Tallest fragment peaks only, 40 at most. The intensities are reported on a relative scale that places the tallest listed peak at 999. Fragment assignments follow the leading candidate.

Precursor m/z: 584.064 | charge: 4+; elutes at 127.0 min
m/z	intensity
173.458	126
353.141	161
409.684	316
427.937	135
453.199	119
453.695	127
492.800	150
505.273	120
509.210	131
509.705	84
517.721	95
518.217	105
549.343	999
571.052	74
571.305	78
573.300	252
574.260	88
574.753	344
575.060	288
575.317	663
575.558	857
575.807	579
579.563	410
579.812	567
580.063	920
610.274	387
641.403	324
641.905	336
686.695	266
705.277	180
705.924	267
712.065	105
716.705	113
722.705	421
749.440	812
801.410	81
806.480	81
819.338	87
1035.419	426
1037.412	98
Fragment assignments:
ion	m/z
y4	505.273
y8^2+	492.800
y9^2+	549.343
y11^2+	641.403
y11^3+	427.937
y12^2+	705.924
y13^2+	749.440
b18^3+	686.695
b6-H2O	705.277
b6-H2O^2+	353.141
b7-NH3	819.338
b7-H2O^2+	409.684
b8-H2O^2+	453.199
b8-NH3^2+	453.695
b9-NH3	1035.419
b9-H2O^2+	517.721
b9-NH3^2+	518.217
b10-H2O^2+	574.260
b10-NH3^2+	574.753
b11-NH3^2+	610.274
b14-NH3^2+	801.410
parent-H2O^4+	579.563
parent-NH3^4+	579.812
parent-NH3^4+ isotope	580.063
y11^2+ isotope	641.905
Proposed peptide: QPDMNHLSELALRLPLQTRT
Match probability: 0.90
Intensity explained: 66%
Cleavages seen: 7 of 19
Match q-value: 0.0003
Protein match: VPS35 endosomal protein-sorting factor-like (Vps35l, Q8BWQ6)
Measured neutral mass: 2332.227 Da
Order not fixed by the main ion series: Q1-L7, L10-A11, R13-L16, Q17-T18, R19-T20

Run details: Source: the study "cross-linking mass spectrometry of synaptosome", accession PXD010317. Material from Mus musculus was analysed. Recorded for this sample: run type: fraction series; strain: C57BL/6; material: hippocampus; extract: synaptosome fraction; treatment: DSSO cross-linking; fraction: SCX fraction 17. Proteins were digested with trypsin. Instrument = LTQ Orbitrap Elite; fragmentation = CID.